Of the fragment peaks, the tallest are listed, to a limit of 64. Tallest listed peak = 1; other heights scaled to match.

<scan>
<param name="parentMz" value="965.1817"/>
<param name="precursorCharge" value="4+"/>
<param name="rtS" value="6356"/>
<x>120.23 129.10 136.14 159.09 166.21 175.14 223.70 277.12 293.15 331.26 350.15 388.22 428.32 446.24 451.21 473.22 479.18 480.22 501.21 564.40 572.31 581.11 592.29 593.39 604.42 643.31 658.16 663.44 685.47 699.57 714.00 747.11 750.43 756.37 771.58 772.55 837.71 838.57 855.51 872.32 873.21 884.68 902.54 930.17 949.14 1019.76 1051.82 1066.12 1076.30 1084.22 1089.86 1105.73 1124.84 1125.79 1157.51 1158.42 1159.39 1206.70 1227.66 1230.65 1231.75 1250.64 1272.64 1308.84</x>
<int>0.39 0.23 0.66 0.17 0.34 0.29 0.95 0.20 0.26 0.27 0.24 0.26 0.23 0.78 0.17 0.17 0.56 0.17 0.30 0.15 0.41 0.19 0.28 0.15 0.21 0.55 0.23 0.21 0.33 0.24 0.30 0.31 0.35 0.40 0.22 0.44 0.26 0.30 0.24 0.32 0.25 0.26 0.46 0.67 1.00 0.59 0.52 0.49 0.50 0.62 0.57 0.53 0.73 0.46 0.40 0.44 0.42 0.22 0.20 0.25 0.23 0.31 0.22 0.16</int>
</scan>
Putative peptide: ADYEIASKEQDFFFELDAMDHLQSFIADC(diox)DRR, 0.80; or none of these, 0.20
Precursor neutral mass: 3856.698 Da
Labelled peaks:
  223.70 y(3) 2+
  446.24 y(3)
  136.14 imm. Y
  1084.22 y(18) 2+
  1019.76 y(17) 2+
  1089.86 y(27) 3+
  479.18 b(4)
  1066.12 y(26) 3+
  1157.51 y(19) 2+
  120.23 imm. F
  750.43 b(7)
  166.21 y(2) 2+
  1250.64 b(11)
  747.11 y(12) 2+
  175.14 y(1)
  592.29 b(5)
  331.26 y(2)
  699.57 b(12) 2+
  350.15 b(3)
  428.32 y(3)-H2O
  663.44 b(6)
  581.11 y(4)
  451.21 a(4)
  159.09 a(2)
  480.22 b(4) M+1
  1308.84 b(22) 2+

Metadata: Species of origin: Mus musculus. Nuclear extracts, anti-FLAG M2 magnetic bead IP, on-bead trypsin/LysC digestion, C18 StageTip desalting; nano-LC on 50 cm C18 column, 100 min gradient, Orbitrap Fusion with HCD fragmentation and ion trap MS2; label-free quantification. The sample: strain: TX1072 female embryonic stem cell line or derived clone; material: embryonic stem cell nuclear extract; extract: anti-FLAG immunoprecipitation, on-bead digest. Digestion: trypsin. The instrument was Orbitrap Fusion, and the fragmentation method was HCD. Expect fragment mass errors of up to 0.5 m/z.